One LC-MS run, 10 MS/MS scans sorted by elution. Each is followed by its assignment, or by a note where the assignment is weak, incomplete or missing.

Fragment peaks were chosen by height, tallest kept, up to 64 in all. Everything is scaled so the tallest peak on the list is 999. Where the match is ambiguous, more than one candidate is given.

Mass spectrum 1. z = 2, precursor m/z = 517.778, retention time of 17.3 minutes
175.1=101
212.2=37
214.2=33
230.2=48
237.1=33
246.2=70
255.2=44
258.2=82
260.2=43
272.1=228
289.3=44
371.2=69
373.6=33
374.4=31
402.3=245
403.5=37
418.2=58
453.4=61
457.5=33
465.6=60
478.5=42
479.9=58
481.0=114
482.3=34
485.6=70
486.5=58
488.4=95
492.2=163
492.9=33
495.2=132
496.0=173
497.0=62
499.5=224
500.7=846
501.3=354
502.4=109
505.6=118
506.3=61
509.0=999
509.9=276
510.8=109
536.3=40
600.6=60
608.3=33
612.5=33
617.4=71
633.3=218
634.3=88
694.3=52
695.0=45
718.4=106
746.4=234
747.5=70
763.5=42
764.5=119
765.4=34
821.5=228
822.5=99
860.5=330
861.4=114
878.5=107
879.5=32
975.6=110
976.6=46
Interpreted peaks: 175.1 (y1+), 289.3 (y2+), 402.3 (y3+), 617.4 (y5+), 764.5 (y6+), 821.5 (y7+), 214.2 (b1+), 418.2 (b3+), 633.3 (b5+), 746.4 (b6+), 860.5 (b7+), 272.1 (y2-NH3+), 501.3 (b4-H2O+), 718.4 (a6+), 509.0 (prec-H2O++), 403.5 (y3+ iso1), 502.4 (b4-H2O+ iso1), 634.3 (b5+ iso1), 765.4 (y6+ iso1), 822.5 (y7+ iso1), 861.4 (b7+ iso1)
Sequence: (cam)-RGFTNINR [0.70]

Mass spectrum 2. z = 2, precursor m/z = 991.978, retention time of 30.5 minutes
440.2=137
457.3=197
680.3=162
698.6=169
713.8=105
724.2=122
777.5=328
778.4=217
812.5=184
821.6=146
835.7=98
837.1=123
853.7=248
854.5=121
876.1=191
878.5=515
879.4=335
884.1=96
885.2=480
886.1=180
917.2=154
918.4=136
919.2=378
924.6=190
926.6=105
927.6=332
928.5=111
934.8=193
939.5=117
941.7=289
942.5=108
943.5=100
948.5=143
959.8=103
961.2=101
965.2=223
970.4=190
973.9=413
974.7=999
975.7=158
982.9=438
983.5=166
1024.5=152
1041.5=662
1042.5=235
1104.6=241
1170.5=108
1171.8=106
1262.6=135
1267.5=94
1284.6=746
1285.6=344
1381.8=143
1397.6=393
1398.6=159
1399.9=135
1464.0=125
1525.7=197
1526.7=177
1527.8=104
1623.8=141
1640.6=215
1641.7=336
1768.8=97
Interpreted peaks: 777.5 (y7+), 878.5 (y8+), 1041.5 (y9+), 1170.5 (y10+), 1284.6 (y11+), 1397.6 (y12+), 1525.7 (y13+), 1768.8 (y15+), 885.2 (y15++), 934.8 (y16++), 457.3 (b4+), 698.6 (b6+), 812.5 (b7+), 941.7 (b8+), 1104.6 (b9+), 1262.6 (b11+), 1024.5 (y9-NH3+), 1267.5 (y11-NH3+), 1623.8 (y14-NH3+), 876.1 (y15-H2O++), 440.2 (b4-NH3+ or y8++), 982.9 (prec-H2O++), 879.4 (y8+ iso1), 942.5 (b8+ iso1), 1042.5 (y9+ iso1), 1285.6 (y11+ iso1), 1398.6 (y12+ iso1), 1526.7 (y13+ iso1)
Sequence: NVKDKINEYTGSNNEEK with an M+1 precursor [0.99]
Calculated mass: 1980.9389 Da; Bonds covered: 10 of 16

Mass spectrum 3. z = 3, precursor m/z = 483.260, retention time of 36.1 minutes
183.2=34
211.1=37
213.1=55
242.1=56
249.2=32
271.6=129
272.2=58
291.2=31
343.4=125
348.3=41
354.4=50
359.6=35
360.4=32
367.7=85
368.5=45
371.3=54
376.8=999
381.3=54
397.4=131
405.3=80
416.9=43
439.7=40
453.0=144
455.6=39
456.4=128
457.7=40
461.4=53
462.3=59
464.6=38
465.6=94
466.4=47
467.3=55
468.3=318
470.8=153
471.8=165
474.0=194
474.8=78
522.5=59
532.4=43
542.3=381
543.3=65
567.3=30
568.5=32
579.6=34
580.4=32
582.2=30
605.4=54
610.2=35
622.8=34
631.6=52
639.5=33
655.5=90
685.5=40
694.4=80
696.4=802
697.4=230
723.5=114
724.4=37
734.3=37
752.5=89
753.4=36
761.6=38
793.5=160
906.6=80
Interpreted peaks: -
Sequence: unassigned

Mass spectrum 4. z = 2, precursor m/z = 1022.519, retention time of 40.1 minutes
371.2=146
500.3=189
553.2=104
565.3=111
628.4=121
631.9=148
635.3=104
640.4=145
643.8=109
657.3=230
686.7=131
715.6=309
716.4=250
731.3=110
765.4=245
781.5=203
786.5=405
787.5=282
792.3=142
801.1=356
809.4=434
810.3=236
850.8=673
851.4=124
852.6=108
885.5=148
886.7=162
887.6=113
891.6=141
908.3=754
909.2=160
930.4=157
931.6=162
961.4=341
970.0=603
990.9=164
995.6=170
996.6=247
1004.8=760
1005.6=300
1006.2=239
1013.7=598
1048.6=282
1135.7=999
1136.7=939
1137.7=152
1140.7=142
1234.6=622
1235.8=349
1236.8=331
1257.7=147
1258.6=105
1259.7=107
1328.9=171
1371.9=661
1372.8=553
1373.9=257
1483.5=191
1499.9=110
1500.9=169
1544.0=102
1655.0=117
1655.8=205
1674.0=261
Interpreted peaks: 371.2 (y3+), 500.3 (y4+), 628.4 (y5+), 715.6 (y6+), 786.5 (y7+), 885.5 (y8+), 1048.6 (y9+), 1135.7 (y10+), 1234.6 (y11+), 1371.9 (y12+), 686.7 (y12++), 1499.9 (y13+), 801.1 (y14++), 850.8 (y15++), 809.4 (b7+), 995.6 (b9+), 1257.7 (b11+), 792.3 (b7-NH3+), 891.6 (b8-NH3+), 1140.7 (b10-H2O+), 1655.8 (b15-NH3+), 781.5 (a7+), 908.3 (y16++ or b8+), 810.3 (b7+ iso1), 1235.8 (y11+ iso1), 1258.6 (b11+ iso1), 1372.8 (y12+ iso1)
Sequence: NNDVTQHVSYVASKEPVR with an M+1 precursor [0.95]
Calculated mass: 2042.0181 Da; Bonds covered: 13 of 17

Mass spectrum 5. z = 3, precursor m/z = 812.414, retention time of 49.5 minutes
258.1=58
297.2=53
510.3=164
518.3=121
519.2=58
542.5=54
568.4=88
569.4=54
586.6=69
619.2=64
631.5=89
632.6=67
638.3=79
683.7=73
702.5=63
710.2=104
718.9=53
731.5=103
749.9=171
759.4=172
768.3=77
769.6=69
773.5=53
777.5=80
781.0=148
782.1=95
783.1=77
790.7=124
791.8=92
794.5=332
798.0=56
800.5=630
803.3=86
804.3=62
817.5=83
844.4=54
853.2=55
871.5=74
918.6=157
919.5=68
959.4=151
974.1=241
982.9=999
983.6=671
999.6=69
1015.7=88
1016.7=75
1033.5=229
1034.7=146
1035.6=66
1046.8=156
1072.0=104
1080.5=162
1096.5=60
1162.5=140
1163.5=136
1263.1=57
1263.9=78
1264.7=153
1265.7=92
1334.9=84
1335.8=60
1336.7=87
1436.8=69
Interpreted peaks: 518.3 (y4+), 631.5 (y5+), 817.5 (y7+), 918.6 (y8+), 1033.5 (y9+), 1162.5 (y10+), 1334.9 (y12+), 982.9 (y18++), 1046.8 (y19++), 731.5 (y20+++), 568.4 (b5+), 871.5 (b8+), 999.6 (b9+), 586.6 (b11++), 959.4 (b18++), 1015.7 (b19++), 1080.5 (b20++), 258.1 (y2-H2O+), 773.5 (y14-H2O++), 638.3 (b6-NH3+), 749.9 (b14-H2O++), 800.5 (b15-H2O++ or y7-NH3+), 919.5 (y8+ iso1), 1034.7 (y9+ iso1), 1335.8 (y12+ iso1)
Sequence: ENVKPSTDKTATEDTSVILEEK with an M+1 precursor [0.95]
Calculated mass: 2433.2122 Da; Bonds covered: 16 of 21

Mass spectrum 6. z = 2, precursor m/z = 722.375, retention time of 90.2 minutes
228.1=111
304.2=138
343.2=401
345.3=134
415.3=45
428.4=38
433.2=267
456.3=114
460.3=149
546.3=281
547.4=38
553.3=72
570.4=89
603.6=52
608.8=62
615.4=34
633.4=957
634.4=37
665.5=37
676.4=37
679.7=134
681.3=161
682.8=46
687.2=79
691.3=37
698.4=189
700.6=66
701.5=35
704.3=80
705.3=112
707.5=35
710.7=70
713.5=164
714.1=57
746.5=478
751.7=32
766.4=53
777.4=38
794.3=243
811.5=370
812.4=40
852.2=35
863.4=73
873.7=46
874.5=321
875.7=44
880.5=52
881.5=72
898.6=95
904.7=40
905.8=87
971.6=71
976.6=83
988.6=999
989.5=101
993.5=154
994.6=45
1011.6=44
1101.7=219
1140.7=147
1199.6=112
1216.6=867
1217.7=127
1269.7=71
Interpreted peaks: 304.2 (y2+), 433.2 (y3+), 546.3 (y4+), 633.4 (y5+), 746.5 (y6+), 874.5 (y7+), 988.6 (y8+), 1101.7 (y9+), 1216.6 (y10+), 608.8 (y10++), 665.5 (y11++), 228.1 (b2+), 343.2 (b3+), 456.3 (b4+), 570.4 (b5+), 698.4 (b6+), 811.5 (b7+), 898.6 (b8+), 1011.6 (b9+), 1140.7 (b10+), 1269.7 (b11+), 415.3 (y3-H2O+), 615.4 (y5-H2O+), 971.6 (y8-NH3+), 1199.6 (y10-NH3+), 553.3 (b5-NH3+), 681.3 (b6-NH3+), 880.5 (b8-H2O+), 881.5 (b8-NH3+), 993.5 (b9-H2O+), 428.4 (a4+), 713.5 (prec-H2O++), 547.4 (y4+ iso1), 634.4 (y5+ iso1), 812.4 (b7+ iso1), 875.7 (y7+ iso1), 989.5 (y8+ iso1), 1217.7 (y10+ iso1)
Sequence: (cam)-GLDINQLSLEER [0.75]; or (cam)-GLDINQISLEER [0.05]
Mass alone cannot separate the I and L versions.

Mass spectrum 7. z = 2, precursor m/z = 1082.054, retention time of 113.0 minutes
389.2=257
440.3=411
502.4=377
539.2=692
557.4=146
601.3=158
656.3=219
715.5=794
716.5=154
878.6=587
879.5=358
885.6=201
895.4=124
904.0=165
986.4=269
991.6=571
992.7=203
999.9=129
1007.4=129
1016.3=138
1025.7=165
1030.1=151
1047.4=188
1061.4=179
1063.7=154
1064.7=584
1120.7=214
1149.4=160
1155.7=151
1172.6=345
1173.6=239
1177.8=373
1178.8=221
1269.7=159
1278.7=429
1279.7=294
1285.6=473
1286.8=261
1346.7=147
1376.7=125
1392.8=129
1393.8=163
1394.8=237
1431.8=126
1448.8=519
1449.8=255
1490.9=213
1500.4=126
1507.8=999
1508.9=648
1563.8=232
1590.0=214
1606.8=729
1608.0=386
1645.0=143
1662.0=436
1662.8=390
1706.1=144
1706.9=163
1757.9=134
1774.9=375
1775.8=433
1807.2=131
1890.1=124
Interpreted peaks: 389.2 (y3+), 502.4 (y4+), 601.3 (y5+), 715.5 (y6+), 878.6 (y7+), 991.6 (y8+), 1120.7 (y9+), 1177.8 (y10+), 1278.7 (y11+), 1393.8 (y12+), 1507.8 (y13+), 1606.8 (y14+), 1706.1 (y15+), 1807.2 (y16+), 904.0 (y16++), 557.4 (b5+), 656.3 (b6+), 885.6 (b8+), 986.4 (b9+), 1172.6 (b11+), 1285.6 (b12+), 1448.8 (b13+), 1662.0 (b15+), 1774.9 (b16+), 1376.7 (y12-NH3+), 440.3 (b4-H2O+), 539.2 (b5-H2O+), 1025.7 (b10-H2O+), 1155.7 (b11-NH3+), 1431.8 (b13-NH3+), 1645.0 (b15-NH3+), 1757.9 (b16-NH3+), 716.5 (y6+ iso1), 879.5 (y7+ iso1), 992.7 (y8+ iso1), 1173.6 (b11+ iso1), 1178.8 (y10+ iso1), 1279.7 (y11+ iso1), 1286.8 (b12+ iso1), 1449.8 (b13+ iso1), 1508.9 (y13+ iso1), 1608.0 (y14+ iso1), 1662.8 (b15+ iso1), 1706.9 (y15+ iso1), 1775.8 (b16+ iso1)
Sequence: (cam)-ADITVVNDTGELYNVINQK [0.55]; or AD(cam)ITVVNDTGELYNVINQK [0.10]
Positional isomers that this scan does not fully resolve.

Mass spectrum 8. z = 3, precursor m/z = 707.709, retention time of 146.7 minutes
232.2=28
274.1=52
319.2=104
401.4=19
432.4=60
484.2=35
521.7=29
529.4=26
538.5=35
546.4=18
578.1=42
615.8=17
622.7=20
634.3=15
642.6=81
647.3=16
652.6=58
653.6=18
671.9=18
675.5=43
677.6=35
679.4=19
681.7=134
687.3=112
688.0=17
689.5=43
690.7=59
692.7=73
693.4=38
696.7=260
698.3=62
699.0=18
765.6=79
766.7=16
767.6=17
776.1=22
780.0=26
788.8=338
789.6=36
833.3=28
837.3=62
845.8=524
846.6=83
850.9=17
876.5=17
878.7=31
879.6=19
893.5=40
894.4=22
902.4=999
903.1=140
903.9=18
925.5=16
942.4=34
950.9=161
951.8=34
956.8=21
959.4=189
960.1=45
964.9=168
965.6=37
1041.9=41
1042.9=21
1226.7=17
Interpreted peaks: 538.5 (y4+), 652.6 (y5+), 765.6 (y6+), 878.7 (y7+), 1041.9 (y8+), 521.7 (y8++), 578.1 (y9++), 642.6 (y10++), 788.8 (y12++), 845.8 (y13++), 902.4 (y14++), 959.4 (y15++), 319.2 (b2+), 432.4 (b3+), 529.4 (b4-NH3+), 964.9 (b15-H2O++), 653.6 (y5+ iso1), 766.7 (y6+ iso1), 879.6 (y7+ iso1), 1042.9 (y8+ iso1)
Sequence: (cam)-FNLNYEEIYILNHILR [0.80]

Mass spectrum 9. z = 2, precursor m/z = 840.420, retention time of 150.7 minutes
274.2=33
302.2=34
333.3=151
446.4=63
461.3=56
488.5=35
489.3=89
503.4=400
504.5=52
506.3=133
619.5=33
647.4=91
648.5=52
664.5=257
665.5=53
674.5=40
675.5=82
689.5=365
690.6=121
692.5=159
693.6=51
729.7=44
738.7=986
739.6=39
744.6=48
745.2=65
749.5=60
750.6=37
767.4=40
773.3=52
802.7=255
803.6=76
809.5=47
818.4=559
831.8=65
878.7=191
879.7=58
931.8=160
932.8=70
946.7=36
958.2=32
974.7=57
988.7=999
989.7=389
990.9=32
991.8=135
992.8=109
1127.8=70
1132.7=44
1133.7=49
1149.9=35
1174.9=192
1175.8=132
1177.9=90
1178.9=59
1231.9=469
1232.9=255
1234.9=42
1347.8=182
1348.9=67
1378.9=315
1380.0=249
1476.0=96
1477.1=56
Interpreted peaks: 333.3 (y3+), 446.4 (y4+), 503.4 (y5+), 689.5 (y6+), 802.7 (y7+), 931.8 (y8+), 988.7 (y9+), 1174.9 (y10+), 1231.9 (y11+), 1378.9 (y12+), 1476.0 (y13+), 738.7 (y13++), 302.2 (b2+), 506.3 (b4+), 692.5 (b5+), 749.5 (b6+), 878.7 (b7+), 991.8 (b8+), 1177.9 (b9+), 1234.9 (b10+), 1347.8 (b11+), 488.5 (b4-H2O+), 674.5 (b5-H2O+), 675.5 (b5-NH3+), 274.2 (a2+), 664.5 (a5+), 831.8 (prec-H2O++), 504.5 (y5+ iso1), 690.6 (y6+ iso1), 693.6 (b5+ iso1), 750.6 (b6+ iso1), 803.6 (y7+ iso1), 879.7 (b7+ iso1), 932.8 (y8+ iso1), 989.7 (y9+ iso1), 992.8 (b8+ iso1), 1175.8 (y10+ iso1), 1178.9 (b9+ iso1), 1232.9 (y11+ iso1), 1348.9 (b11+ iso1), 1380.0 (y12+ iso1), 1477.1 (y13+ iso1)
Sequence: (cam)-FPFGWGELWGIASR [0.90]
Calculated mass: 1678.8256 Da; Bonds covered: 11 of 13

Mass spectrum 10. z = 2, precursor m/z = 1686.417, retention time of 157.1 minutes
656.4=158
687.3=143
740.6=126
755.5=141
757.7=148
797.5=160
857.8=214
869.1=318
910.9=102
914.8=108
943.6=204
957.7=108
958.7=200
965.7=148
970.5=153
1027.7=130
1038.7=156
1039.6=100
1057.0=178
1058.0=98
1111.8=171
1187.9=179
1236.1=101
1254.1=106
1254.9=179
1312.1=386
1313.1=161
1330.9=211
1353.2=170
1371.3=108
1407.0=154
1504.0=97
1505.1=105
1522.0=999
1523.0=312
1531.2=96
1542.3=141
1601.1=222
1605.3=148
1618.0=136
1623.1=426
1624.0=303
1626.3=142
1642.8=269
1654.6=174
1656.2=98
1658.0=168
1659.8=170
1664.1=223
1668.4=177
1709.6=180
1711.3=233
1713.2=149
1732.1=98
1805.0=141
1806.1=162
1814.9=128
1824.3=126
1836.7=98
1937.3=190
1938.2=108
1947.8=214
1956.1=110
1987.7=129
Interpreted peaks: 656.4 (y6+), 755.5 (y7+), 1111.8 (y11+), 1312.1 (y13+), 1522.0 (y15+), 1623.1 (y16+), 1601.1 (y30++), 1187.9 (b11+), 965.7 (y9-H2O+), 1504.0 (y15-H2O+), 1732.1 (b16-NH3+), 1313.1 (y13+ iso1), 1523.0 (y15+ iso1), 1624.0 (y16+ iso1)
Sequence: GLLSIIDNTFLTPYLSTPLAEGADIVLHSATK with an M+1 precursor [0.70]

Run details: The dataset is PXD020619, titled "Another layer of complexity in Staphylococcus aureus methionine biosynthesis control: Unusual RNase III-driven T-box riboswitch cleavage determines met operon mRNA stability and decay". Species of origin: Staphylococcus aureus subsp. aureus str. Newman. The digesting enzyme was trypsin. The fragmentation method was CID. Fragment masses are of low resolution, good to about 0.5 m/z.